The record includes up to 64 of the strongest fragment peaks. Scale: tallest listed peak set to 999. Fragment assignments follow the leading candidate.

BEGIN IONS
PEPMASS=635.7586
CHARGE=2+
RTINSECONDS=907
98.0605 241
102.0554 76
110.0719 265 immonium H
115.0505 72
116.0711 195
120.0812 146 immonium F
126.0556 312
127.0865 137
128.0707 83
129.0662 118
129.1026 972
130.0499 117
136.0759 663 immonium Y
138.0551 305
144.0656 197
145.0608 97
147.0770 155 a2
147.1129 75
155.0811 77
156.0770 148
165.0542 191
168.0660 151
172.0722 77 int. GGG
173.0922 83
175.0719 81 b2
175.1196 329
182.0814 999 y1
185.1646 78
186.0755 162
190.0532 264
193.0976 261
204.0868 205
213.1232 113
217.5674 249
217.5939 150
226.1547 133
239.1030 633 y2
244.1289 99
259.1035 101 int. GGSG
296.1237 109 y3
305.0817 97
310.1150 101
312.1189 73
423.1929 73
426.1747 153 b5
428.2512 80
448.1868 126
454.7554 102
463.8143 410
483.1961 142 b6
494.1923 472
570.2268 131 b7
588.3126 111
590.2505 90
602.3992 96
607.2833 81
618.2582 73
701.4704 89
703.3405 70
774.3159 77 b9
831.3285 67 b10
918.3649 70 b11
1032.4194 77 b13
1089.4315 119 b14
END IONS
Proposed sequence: SSGGHGSFGGSGGGY
Certainty: 99%
Mods: none; Elemental formula: C52H71N17O21; Calculated mass: 1269.5010 Da; Precursor mass error: +1.3 ppm; Bond coverage: 10 of 14; Protein match: Uncharacterized protein (HERILL_LOCUS11697, A0A7R8UXV9); Position in protein: 29-43; Precursor neutral mass: 1269.503 Da; Order not fixed by the main ion series: G3-H5, F8-G9

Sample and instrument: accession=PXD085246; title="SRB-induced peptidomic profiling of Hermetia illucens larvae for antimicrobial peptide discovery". Material from Hermetia illucens was analysed. No protease was used to prepare these peptides. Peptides were fragmented with HCD and the spectra were recorded on Q Exactive HF-X.